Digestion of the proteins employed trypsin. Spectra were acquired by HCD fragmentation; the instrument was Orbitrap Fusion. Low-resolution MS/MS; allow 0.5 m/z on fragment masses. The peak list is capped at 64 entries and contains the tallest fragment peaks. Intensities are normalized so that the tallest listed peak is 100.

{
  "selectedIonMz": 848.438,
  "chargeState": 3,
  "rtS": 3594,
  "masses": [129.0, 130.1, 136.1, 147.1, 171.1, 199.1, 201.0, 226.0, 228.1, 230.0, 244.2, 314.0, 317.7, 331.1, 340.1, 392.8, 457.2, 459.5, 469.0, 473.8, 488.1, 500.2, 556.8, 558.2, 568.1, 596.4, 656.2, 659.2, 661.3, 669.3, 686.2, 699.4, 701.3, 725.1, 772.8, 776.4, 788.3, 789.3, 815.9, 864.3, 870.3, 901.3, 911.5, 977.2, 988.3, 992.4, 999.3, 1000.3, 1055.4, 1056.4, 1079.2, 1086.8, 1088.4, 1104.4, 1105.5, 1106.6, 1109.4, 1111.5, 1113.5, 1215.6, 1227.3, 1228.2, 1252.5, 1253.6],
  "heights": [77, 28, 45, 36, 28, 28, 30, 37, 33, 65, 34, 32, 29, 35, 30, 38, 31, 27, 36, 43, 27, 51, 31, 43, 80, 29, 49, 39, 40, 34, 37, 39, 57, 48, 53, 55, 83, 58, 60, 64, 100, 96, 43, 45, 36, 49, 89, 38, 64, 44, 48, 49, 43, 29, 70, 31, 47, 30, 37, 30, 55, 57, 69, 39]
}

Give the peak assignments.
147.1 is y1 | 244.2 is y2 | 201.0 is y3++ | 457.2 is y4 | 558.2 is y5 | 659.2 is y6 | 788.3 is y7 | 901.3 is y8 | 1215.6 is y11 | 772.8 is y14++ | 686.2 is b6 | 870.3 is b8 | 999.3 is b9 | 500.2 is b9++ | 556.8 is b10++ | 226.0 is y2-H2O | 1111.5 is y10-NH3 | 199.1 is b3-H2O++ | 129.0 is a1 or y1-H2O | 1000.3 is b9 M+1

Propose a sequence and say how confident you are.
REEAAELAELDTSNIIETTGRPK
Probability: 99%

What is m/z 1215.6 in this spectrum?
At m/z 1215.6: y11, corresponding to the last 11 residues (SNIIETTGRPK), charge 1+.

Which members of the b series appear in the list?
b6, b8, b9 and b10.

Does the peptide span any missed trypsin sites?
Cleavage did not occur after R1; the total is 1.

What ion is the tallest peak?
For m/z 870.3, the assignment is b8: the first 8 residues (REEAAELA), charge 1+.